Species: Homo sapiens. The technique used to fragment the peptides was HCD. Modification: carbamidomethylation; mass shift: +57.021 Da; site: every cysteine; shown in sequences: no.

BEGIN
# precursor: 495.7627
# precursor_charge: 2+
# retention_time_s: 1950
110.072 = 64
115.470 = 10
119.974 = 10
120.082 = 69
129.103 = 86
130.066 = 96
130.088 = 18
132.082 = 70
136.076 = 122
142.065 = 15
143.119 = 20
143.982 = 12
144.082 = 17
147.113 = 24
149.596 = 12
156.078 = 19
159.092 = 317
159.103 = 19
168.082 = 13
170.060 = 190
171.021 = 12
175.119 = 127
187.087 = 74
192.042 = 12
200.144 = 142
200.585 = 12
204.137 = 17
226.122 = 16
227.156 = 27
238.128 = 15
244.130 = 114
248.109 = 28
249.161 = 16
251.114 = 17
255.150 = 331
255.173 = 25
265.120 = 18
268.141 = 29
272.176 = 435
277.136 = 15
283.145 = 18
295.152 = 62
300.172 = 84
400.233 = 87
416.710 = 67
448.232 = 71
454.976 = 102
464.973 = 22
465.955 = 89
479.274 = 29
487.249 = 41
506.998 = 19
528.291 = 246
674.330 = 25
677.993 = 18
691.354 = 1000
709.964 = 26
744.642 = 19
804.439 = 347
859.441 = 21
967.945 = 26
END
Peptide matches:
1. WLYQRPQ (0.99)
Theoretical neutral mass: 989.5083 Da | Explained intensity: 57% | Protein match: Uroporphyrinogen decarboxylase (UROD, P06132) | Position in protein: 180-186 | Measured neutral mass: 989.511 Da | Residues the ladder does not order: P6-Q7
Peak labels:
- 136.076: imm. Y
- 159.092: imm. W
- 226.122: y2-18
- 244.130: y2
- 272.176: a2
- 300.172: b2
- 400.233: y3
- 448.232: int(YQR)
- 487.249: parent-17^2
- 528.291: y4
- 674.330: y5-17
- 691.354: y5
- 804.439: y6